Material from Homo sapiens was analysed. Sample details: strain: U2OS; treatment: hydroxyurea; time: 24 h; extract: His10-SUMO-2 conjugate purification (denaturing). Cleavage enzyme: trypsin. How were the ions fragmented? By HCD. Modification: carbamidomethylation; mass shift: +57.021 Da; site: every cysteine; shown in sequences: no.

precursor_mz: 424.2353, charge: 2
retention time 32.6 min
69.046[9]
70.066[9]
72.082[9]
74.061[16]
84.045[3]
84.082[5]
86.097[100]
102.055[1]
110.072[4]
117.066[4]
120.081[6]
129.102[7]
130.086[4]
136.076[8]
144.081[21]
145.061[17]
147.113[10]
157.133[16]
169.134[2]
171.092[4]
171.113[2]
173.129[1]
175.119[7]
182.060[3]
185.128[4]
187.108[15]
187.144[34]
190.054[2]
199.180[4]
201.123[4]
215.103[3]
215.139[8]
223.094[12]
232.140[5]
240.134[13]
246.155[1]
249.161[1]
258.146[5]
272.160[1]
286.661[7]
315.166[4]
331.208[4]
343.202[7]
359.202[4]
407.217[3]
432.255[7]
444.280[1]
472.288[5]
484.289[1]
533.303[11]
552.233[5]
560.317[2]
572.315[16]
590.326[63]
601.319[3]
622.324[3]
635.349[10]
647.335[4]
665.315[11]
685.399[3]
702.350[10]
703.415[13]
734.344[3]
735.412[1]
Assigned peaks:
72.082	imm(V)
74.061	imm(T)
86.097	imm(L/I)
117.066	a1
145.061	b1
171.113	IG internal
173.129	TV-CO internal
175.119	y1
201.123	TV internal
232.140	y2
240.134	b2-H2O
258.146	b2
272.160	IGT internal
286.661	y6-H2O++
315.166	b3
331.208	y3
343.202	y7-H2O++
432.255	y4
533.303	y5
572.315	y6-H2O
590.326	y6
685.399	y7-H2O
703.415	y7
Best candidate: [+43.0058]-TIGTTVGR - confident
Modified residues: carbamylation on the N-terminus; Monoisotopic mass: 846.4559 Da; Mass error: +0.1 ppm; Matched intensity: 55%